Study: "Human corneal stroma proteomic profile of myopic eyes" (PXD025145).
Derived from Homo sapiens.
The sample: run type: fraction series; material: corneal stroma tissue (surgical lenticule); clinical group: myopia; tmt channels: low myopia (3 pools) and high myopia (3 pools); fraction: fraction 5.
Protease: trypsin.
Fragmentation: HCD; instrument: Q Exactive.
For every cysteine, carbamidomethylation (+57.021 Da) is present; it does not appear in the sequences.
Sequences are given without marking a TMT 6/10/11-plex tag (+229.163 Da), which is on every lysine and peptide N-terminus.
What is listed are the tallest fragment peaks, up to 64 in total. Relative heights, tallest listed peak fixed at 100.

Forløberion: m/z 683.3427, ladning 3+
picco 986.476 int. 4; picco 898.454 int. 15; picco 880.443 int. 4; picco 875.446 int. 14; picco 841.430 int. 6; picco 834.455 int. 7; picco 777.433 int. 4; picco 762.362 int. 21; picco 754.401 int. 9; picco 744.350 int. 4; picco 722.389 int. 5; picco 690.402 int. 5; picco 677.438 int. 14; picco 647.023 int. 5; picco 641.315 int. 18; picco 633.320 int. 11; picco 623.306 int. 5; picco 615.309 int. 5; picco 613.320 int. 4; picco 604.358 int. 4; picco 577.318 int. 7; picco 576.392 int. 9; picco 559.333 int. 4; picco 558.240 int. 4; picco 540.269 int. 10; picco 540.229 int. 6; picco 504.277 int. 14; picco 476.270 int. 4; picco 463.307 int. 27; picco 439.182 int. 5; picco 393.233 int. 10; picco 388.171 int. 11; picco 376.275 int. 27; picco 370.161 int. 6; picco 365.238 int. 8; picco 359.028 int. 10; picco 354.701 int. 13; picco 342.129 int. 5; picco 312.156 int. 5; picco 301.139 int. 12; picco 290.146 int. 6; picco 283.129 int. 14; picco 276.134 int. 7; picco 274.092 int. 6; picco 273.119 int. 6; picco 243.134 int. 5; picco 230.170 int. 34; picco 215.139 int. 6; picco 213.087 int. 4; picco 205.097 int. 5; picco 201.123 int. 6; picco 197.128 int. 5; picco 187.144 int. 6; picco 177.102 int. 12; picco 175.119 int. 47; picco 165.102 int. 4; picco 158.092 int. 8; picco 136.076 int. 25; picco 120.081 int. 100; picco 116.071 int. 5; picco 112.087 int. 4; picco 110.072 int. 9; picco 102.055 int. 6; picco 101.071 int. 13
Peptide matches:
1. YM(ox)TISGFQIEETIDR (prob. 99%)
PTMs: oxidation on M2; Mass error: -3.5 ppm; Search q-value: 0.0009; From protein: Annexin A5 (ANXA5, P08758); Protein's organism: Homo sapiens; Neutral mass: 2047.006 Da
Annotation: 101.07 = Imm-Q, 102.06 = Imm-E, 112.09 = Imm-R-17, 120.08 = Imm-F, 136.08 = Imm-Y, 158.09 = y1-17, 175.12 = y1, 177.10 = GF-28 internal, 187.14 = TI-28 internal, 197.13 = TI-18 internal, 201.12 = IS internal, 205.10 = GF internal, 215.14 = TI internal, 230.17 = cleaved tag, 243.13 = IE internal, 273.12 = y2-17, 276.13 = FQ internal, 290.15 = y2, 365.24 = a1, 393.23 = b1, 476.27 = b2-64, 504.28 = y4, 540.27 = b2, 577.32 = b3-64, 613.32 = a3, 615.31 = y5-18, 623.31 = b3-18, 633.32 = y5, 641.32 = b3, 690.40 = b4-64, 744.35 = y6-18, 754.40 = b4, 762.36 = y6, 777.43 = b5-64, 834.46 = b6-64, 841.43 = b5, 875.45 = y7, 880.44 = b6-18, 898.45 = b6, 986.48 = y8-17